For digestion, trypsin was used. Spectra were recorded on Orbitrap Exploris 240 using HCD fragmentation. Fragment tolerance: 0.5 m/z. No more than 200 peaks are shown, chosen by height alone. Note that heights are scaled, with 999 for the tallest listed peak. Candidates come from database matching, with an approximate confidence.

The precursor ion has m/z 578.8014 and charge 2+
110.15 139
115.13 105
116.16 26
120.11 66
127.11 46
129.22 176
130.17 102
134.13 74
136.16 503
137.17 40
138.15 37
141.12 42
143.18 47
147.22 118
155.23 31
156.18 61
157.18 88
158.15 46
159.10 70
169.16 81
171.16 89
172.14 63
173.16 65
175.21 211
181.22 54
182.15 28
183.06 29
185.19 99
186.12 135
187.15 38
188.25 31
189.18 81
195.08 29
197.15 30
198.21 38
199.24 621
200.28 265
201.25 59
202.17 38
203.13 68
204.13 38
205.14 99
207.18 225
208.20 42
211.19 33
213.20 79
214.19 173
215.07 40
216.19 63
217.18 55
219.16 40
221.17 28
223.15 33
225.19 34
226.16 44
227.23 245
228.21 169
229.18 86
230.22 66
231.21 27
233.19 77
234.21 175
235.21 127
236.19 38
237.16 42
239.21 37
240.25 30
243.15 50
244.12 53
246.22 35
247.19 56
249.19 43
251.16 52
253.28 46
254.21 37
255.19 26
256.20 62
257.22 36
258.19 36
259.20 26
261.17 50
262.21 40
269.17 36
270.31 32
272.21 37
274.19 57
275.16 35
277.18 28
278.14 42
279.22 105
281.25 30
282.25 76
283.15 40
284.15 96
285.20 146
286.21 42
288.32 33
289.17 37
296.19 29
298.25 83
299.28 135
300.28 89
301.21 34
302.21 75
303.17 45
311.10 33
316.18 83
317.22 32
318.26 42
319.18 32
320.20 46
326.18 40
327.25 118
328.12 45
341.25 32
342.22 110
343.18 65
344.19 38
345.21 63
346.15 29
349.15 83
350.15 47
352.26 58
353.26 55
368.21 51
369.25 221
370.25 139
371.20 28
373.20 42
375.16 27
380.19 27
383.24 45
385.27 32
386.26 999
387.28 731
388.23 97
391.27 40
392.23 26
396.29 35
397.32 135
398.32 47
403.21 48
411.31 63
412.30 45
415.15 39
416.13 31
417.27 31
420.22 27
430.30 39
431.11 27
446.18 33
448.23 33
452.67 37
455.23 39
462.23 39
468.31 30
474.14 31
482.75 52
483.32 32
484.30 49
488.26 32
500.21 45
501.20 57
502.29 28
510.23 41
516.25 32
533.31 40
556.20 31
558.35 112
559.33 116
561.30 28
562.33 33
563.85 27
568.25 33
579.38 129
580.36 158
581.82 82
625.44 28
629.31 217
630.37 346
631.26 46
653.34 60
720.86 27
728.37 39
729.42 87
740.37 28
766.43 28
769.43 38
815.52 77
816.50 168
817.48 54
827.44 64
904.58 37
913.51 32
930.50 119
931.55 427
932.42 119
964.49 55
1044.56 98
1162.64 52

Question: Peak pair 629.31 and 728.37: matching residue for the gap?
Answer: The step is 99.06; valine (V) has residue mass 99.07 and matches it.

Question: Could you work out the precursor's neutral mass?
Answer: 1155.588 Da, the result of (m/z minus 1.00728) times 2.

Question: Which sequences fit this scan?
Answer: ILDSVAGDPNR (confidence 0.99)

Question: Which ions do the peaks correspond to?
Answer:
386.26 y3
199.24 a2
227.23 b2
369.25 y3-NH3
629.31 y6
175.21 y1
930.50 y9
558.35 y5
342.22 b3
157.18 y1-H2O
815.52 y8
411.31 b4-H2O
501.20 y4
728.37 y7
289.17 y2

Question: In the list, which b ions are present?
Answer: b2 and b3.

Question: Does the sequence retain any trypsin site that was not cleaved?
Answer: None.

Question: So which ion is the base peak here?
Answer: The signal at m/z 386.26 is annotated y3: the last 3 residues (PNR), charge 1+.

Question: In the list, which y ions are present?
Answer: y1, y2, y3, y4, y5, y6, y7, y8 and y9.